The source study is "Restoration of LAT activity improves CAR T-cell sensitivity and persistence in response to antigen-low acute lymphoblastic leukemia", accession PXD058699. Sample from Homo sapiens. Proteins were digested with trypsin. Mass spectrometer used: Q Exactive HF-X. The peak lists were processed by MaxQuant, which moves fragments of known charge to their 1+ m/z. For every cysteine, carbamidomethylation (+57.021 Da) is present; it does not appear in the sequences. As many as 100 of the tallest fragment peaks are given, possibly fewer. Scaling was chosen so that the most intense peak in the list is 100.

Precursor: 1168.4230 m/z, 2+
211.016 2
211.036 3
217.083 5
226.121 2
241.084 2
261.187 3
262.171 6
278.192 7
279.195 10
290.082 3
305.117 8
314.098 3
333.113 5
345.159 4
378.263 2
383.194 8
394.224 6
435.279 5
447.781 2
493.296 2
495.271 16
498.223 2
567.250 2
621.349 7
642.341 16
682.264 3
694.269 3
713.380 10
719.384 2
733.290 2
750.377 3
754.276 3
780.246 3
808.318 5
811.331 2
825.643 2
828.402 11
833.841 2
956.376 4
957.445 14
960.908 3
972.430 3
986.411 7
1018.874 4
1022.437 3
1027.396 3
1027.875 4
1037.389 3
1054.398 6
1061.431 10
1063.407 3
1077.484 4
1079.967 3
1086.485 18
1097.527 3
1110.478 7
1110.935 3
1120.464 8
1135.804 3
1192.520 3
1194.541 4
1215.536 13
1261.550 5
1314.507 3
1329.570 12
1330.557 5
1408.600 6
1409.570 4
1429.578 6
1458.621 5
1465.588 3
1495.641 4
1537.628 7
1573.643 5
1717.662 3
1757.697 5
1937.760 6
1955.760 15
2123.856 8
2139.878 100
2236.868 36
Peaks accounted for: y2 +QK(+4) at 279.195; y3 +D at 394.224; y4 +T at 495.271; y5 +F at 642.341; y6 +A at 713.380; y7 +D at 828.402; y8 +E at 957.445; y9 +E at 1086.485; y10 +E at 1215.536; y11 +N at 1329.570; y12 +E at 1458.621; y13 +D at 1573.643; y2-H2O at 261.187; y2-NH3 at 262.171; y15-H3PO4 at 1757.697; b4-H3PO4 at 383.194; b5-H3PO4 at 498.223; b7-H3PO4 at 780.246
Peptide: ALT(ph)DDS(ph)DENEEEDAFTDQK(+4) (confidence 0.99)
Modified residues: phosphorylation on T3, phosphorylation on S6 and a SILAC label on K19 | Formula: C87H128[2H]4N22O49P2 | Monoisotopic mass: 2334.8240 Da | Intensity explained: 29% | Cleavages seen: 12 of 18 | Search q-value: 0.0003 | Protein: InaD-like protein (PATJ, Q8NI35)